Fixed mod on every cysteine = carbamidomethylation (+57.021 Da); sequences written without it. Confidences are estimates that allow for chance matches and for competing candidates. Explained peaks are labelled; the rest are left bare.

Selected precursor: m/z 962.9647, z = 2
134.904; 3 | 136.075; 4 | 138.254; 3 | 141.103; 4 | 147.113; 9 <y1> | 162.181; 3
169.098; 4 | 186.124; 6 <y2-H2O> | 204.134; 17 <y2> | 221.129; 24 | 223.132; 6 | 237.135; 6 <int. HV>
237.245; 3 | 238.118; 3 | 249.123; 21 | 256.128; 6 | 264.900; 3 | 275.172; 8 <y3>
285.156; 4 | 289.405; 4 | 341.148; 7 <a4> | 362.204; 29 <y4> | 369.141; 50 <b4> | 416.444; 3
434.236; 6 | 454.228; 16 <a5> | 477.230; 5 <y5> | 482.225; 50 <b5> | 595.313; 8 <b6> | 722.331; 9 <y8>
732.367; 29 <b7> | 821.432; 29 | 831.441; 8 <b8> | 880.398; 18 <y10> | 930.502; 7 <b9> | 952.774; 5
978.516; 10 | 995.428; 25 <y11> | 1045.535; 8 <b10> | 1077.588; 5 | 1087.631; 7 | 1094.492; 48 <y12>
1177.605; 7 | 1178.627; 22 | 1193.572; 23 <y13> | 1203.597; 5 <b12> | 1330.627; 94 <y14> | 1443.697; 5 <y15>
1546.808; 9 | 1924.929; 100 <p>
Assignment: (pyro)-QADALIHVVDASGSTDSAGK 0.99
Modifications: cyclisation to pyroglutamate on the N-terminus
Molecular formula: C80H129N23O32
Mass error: -1.3 ppm
Explained intensity: 75%
Backbone bonds with an ion: 13 of 19
Organism: Nitrososphaera viennensis
Stretches of unproven order: Q1-A4, A11-S12, G13-T15

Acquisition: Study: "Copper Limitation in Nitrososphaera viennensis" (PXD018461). The analysed material came from Nitrososphaera viennensis EN76. Recorded for this sample: strain: EN76; material: cells; treatment: copper limitation (TETA chelator); time: 13 days; extract: TRIzol protein extract. Enzyme: trypsin. These spectra were measured on Q Exactive Plus. Fragment m/z values are singly charged equivalents where a charge could be assigned, and as recorded otherwise.